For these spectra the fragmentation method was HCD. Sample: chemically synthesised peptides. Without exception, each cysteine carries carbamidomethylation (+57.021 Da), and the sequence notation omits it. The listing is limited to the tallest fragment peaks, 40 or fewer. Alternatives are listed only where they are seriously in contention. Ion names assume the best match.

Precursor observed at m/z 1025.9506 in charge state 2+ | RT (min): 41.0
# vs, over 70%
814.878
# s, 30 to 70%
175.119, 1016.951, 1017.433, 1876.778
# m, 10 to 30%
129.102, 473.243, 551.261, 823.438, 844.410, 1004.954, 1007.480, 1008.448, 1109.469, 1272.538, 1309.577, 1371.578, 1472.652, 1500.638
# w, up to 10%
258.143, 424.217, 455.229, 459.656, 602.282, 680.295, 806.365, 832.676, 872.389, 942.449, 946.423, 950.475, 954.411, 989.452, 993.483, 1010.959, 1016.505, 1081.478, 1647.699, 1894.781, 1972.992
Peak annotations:
| m/z | ion |
|---|---|
| 175.119 | y1 |
| 551.261 | y4 |
| 680.295 | y5 |
| 942.449 | y7 |
| 1309.577 | y10 |
| 1472.652 | y11 |
| 814.878 | y12++ |
| 872.389 | y13++ |
| 946.423 | b8 |
| 1109.469 | b9 |
| 1272.538 | b10 |
| 1371.578 | b11 |
| 1500.638 | b12 |
| 1647.699 | b13 |
| 1876.778 | b15 |
| 806.365 | y12-NH3++ |
| 1081.478 | a9 |
| 1016.951 | prec-H2O++ |
| 1017.433 | prec-NH3++ |
Peptide: GYSDRYGFYYVEFNDR
Assignment confidence: near certain, 99%
Modifications: none; Calculated monoisotopic mass: 2049.8857 Da; Error: +0.5 ppm; Share of listed intensity explained: 69%; Cleavages seen: 11 of 15; Observed mass: 2049.887 Da; Residues whose order the peaks leave open: G1-S3, G7-F8, N14-D15